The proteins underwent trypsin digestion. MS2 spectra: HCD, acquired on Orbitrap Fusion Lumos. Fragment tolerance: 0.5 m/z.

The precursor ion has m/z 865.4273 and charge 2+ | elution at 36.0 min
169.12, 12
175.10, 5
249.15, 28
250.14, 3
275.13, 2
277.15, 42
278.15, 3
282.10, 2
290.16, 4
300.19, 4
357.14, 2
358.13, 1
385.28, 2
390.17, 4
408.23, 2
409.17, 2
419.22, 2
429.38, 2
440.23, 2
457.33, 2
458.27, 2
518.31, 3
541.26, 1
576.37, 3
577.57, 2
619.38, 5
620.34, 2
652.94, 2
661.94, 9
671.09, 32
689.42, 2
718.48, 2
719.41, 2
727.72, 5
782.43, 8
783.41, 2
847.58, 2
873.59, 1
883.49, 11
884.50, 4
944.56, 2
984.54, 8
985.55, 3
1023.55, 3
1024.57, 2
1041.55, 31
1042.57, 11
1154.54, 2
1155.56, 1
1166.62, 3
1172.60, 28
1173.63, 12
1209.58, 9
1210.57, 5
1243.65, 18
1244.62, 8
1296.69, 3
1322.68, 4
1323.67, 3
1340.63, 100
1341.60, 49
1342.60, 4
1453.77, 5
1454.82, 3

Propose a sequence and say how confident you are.
IYIPAMGTTYTVEDR (confidence 0.99)

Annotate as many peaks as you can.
{"y1": 175.10, "a2": 249.15, "b2": 277.15, "y2": 290.16, "b3": 390.17, "y3": 419.22, "y4": 518.31, "y5": 619.38, "y5 isotope": 620.34, "y12-H2O++": 661.94, "y12++": 671.09, "b6": 689.42, "y6": 782.43, "y6 isotope": 783.41, "b8": 847.58, "y7": 883.49, "y7 isotope": 884.50, "y8": 984.54, "y8 isotope": 985.55, "y9-H2O": 1023.55, "y9": 1041.55, "y9 isotope": 1042.57, "y10-H2O": 1154.54, "y10": 1172.60, "y10 isotope": 1173.63, "y11": 1243.65, "y11 isotope": 1244.62, "y12-H2O": 1322.68, "y12": 1340.63, "y12 isotope": 1341.60, "y13": 1453.77, "y13 isotope": 1454.82}

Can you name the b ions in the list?
b2, b3, b6 and b8.

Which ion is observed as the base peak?
The peak at m/z 1340.63 is the ion y12, which here means the last 12 residues (PAMGTTYTVEDR), charge 1+.